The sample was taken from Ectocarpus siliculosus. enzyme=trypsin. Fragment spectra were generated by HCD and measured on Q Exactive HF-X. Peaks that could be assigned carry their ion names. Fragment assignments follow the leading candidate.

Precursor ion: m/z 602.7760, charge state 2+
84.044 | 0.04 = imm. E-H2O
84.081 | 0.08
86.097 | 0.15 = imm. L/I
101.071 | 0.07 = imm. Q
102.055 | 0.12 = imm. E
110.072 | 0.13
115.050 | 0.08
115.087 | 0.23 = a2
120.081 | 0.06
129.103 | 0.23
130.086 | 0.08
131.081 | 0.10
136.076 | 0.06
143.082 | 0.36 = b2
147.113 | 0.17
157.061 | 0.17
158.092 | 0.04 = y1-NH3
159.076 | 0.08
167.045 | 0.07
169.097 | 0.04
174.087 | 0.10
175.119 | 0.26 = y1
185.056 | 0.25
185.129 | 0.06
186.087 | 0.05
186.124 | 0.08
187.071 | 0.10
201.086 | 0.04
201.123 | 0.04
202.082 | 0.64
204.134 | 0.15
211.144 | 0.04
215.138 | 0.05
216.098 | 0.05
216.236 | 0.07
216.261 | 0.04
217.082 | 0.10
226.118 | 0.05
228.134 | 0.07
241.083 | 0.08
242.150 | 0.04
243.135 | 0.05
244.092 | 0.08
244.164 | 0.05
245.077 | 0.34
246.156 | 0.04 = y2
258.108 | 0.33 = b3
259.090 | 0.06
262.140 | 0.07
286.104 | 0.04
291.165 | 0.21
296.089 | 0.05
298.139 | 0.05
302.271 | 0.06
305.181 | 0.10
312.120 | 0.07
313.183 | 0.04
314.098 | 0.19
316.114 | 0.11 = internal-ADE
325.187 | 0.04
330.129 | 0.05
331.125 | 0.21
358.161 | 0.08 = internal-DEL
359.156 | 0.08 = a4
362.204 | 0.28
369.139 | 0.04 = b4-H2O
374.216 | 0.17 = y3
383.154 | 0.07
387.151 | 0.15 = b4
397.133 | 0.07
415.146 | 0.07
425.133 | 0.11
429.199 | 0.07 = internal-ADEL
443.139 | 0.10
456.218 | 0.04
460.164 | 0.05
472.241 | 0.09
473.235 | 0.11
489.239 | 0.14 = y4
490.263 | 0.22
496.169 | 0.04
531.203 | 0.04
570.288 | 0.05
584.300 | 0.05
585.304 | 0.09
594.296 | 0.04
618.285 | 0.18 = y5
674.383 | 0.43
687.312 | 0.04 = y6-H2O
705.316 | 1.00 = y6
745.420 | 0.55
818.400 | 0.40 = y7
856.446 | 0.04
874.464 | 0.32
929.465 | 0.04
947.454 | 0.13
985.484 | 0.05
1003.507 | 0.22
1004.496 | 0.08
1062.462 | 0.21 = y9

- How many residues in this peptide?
  11 amino acid residues.

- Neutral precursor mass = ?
  The expression (m/z − 1.00728) × 2 evaluates to 1203.537 Da.

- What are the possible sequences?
  AADELSEDQAR
Confidence: confident

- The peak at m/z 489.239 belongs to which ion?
  m/z 489.239 corresponds to y4, i.e. the last 4 residues (DQAR), charge 1+.

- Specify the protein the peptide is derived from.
  Vacuolar protein sorting-associated protein 28 homolog (Esi_0309_0009, D7FWM8), residues 200 to 210.